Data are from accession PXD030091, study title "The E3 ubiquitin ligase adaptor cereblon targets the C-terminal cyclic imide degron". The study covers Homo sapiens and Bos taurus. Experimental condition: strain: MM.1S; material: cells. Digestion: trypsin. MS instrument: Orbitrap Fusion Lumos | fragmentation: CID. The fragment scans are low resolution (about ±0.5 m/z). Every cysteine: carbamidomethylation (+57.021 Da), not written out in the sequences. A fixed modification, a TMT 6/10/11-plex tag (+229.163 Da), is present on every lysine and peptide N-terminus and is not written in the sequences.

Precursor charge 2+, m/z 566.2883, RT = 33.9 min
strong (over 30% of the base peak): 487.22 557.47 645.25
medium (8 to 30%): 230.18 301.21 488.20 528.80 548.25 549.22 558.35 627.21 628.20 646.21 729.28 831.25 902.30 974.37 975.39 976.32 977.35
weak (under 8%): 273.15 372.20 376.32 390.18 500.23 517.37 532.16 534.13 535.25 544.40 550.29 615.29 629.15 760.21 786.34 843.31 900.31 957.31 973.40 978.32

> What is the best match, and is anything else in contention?
AADQNGGGGR, probability 99%

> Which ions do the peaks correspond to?
y7 = 645.25, y8 = 760.21, y9 = 831.25, b1 = 301.21, b2 = 372.20, b3 = 487.22, b4 = 615.29, b5 = 729.28, b6 = 786.34, b7 = 843.31, b8 = 900.31, b9 = 957.31, y6-17 = 500.23, y7-18 = 627.21, y7-17 = 628.20, a1 = 273.15, precursor-18(2+) = 557.47, b3 M+1 = 488.20, y7-17 M+1 = 629.15, y7 M+1 = 646.21

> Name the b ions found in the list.
b1, b2, b3, b4, b5, b6, b7, b8 and b9.

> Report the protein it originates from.
Derlin-1 (DERL1, Q9BUN8, Homo sapiens), residues 230 to 239; number of other genes with the same peptide: 1.

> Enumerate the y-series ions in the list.
y7, y8 and y9.

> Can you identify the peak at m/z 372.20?
It is b2 at m/z 372.20: the first 2 residues (AA), charge 1+.